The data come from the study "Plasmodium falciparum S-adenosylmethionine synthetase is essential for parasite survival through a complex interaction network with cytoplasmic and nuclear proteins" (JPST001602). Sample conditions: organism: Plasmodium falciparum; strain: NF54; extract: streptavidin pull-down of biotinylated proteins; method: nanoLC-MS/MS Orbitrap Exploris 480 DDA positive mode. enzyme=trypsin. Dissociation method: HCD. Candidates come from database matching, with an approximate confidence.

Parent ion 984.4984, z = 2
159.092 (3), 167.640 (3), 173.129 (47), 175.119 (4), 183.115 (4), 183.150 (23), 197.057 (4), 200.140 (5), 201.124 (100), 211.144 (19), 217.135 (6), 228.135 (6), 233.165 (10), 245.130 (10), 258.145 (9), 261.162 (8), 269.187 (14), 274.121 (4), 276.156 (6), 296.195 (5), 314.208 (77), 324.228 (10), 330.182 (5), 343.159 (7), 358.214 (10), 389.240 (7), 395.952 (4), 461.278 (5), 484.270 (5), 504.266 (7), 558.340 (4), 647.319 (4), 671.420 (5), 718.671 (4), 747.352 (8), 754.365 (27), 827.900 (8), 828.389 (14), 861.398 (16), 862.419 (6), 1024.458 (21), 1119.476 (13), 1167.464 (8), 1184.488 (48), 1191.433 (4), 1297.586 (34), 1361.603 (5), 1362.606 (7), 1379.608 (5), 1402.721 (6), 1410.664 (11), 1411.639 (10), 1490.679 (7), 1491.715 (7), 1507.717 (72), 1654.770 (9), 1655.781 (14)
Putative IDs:
1. SIIFPLLC(+57.02)YNNEDIEK: 99%
Mods: carbamidomethylation on C8; Mass error: +5.7 ppm; Residues the ladder does not order: S1-I2, N11-E12, E15-K16
Assignments:
y2	276.156
y3	389.240
y4	504.266
y6	747.352
y7	861.398
y8	1024.458
y9	1184.488
y10	1297.586
y11	1410.664
y12	1507.717
y12^2	754.365
y13	1654.770
y13^2	827.900
b2	201.124
b3	314.208
b4	461.278
b6	671.420
y2-18	258.145
y9-17	1167.464
y12-17	1490.679
b2-18	183.115
b3-18	296.195
a2	173.129
internal PL-28	183.150
internal PL	211.144
internal FP-28	217.135
internal IF-28	233.165
internal FP	245.130
internal IF	261.162
internal LC(+57.02)	274.121
internal PLL	324.228
internal IFP	358.214
y13 M+1	1655.781